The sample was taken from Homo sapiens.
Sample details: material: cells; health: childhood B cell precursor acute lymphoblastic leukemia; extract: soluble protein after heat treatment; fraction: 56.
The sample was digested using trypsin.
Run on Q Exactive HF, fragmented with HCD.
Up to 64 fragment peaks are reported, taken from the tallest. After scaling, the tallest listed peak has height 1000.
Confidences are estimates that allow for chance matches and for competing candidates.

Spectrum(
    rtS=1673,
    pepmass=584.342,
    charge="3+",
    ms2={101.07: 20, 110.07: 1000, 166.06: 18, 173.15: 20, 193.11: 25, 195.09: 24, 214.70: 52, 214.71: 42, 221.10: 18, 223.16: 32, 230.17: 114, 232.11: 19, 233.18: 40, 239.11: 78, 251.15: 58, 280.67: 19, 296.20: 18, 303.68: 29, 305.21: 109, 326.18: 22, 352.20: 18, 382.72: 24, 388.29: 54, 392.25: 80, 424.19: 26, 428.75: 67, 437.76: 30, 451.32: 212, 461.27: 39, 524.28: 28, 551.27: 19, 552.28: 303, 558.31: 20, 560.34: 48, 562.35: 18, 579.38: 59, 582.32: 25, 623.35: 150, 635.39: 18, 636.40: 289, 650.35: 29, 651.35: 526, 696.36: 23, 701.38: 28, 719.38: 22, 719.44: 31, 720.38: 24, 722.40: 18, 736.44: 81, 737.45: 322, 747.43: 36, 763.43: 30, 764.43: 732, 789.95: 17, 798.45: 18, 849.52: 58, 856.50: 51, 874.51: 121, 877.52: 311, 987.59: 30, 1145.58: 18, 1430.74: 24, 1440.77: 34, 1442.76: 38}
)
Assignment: [TMTpro]-SC[Carbamidomethyl]VLLHTGQK[TMTpro] - very high, 99%
Bonds covered: 9 of 9 | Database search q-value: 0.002 | Protein's organism: Homo sapiens | Neutral mass: 1750.004 Da | Order not shown by the fragments: none
Assignments: 451.32 = y1; 579.38 = y2; 636.40 = y3; 737.45 = y4; 874.51 = y5; 437.76 = y5^2+; 987.59 = y6; 392.25 = b1; 552.28 = b2; 651.35 = b3; 764.43 = b4; 877.52 = b5; 558.31 = b7^2+; 562.35 = y2-NH3; 719.44 = y4-H2O; 856.50 = y5-H2O; 428.75 = y5-H2O^2+; 524.28 = a2; 623.35 = a3; 736.44 = a4; 849.52 = a5; 221.10 = int HT-H2O; 223.16 = int LH-CO; 239.11 = int HT; 251.15 = int LH; 352.20 = int LHT; 424.19 = int HTGQ; 101.07 = Imm-Q; 110.07 = Imm-H; 305.21 = cleaved tag